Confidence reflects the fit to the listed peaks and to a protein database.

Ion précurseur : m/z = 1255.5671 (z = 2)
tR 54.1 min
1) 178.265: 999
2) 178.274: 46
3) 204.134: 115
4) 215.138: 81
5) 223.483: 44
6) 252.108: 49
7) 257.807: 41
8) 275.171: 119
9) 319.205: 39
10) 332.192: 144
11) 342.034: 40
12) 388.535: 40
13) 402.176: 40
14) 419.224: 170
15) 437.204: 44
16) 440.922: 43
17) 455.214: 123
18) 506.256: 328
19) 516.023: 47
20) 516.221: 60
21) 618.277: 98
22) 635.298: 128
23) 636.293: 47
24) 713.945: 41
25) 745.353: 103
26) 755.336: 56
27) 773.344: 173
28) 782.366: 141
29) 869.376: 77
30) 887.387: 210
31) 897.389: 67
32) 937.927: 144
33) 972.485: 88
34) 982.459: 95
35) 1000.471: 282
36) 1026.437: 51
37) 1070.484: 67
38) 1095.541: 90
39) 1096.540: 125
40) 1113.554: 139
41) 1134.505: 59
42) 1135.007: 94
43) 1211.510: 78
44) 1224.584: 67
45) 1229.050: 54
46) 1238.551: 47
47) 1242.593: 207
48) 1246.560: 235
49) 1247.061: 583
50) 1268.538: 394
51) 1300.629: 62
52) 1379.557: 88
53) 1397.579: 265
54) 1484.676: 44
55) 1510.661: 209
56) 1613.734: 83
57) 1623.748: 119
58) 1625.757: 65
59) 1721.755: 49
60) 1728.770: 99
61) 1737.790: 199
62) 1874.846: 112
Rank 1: EIETYHNLLEGGQEDFESSGAGK, near certain, 99%
Molecular formula: C107H160N28O42
Matched intensity: 74%
Cleavages seen: 17 of 22
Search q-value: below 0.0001
Protein match: Keratin, type I cytoskeletal 9 (KRT9, P35527)
Residues whose order the peaks leave open: E1-I2, E3-Y5, G12-Q13, G22-K23
Fragment annotation: [(204.13, "y2"), (275.17, "y3"), (332.19, "y4"), (419.22, "y5"), (506.26, "y6"), (635.30, "y7"), (782.37, "y8"), (897.39, "y9"), (1026.44, "y10"), (1211.51, "y12"), (1268.54, "y13"), (1397.58, "y14"), (1510.66, "y15"), (1623.75, "y16"), (1737.79, "y17"), (1874.85, "y18"), (937.93, "y18^2"), (1134.51, "y21^2"), (773.34, "b6"), (887.39, "b7"), (1000.47, "b8"), (1113.55, "b9"), (1242.59, "b10"), (1613.73, "b14"), (1728.77, "b15"), (1379.56, "y14-H2O"), (455.21, "b4-H2O"), (618.28, "b5-H2O"), (755.34, "b6-H2O"), (869.38, "b7-H2O"), (982.46, "b8-H2O"), (1095.54, "b9-H2O"), (1224.58, "b10-H2O"), (215.14, "a2"), (745.35, "a6"), (1246.56, "parent-H2O^2"), (1247.06, "parent-NH3^2"), (252.11, "internal-HN"), (402.18, "internal-TYH"), (516.22, "internal-TYHN"), (1135.01, "y21^2+i")]

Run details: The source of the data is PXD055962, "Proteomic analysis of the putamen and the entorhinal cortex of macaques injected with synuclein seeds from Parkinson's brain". Protease: trypsin. Fragmentation was carried out by HCD, with Orbitrap Fusion Lumos as the instrument.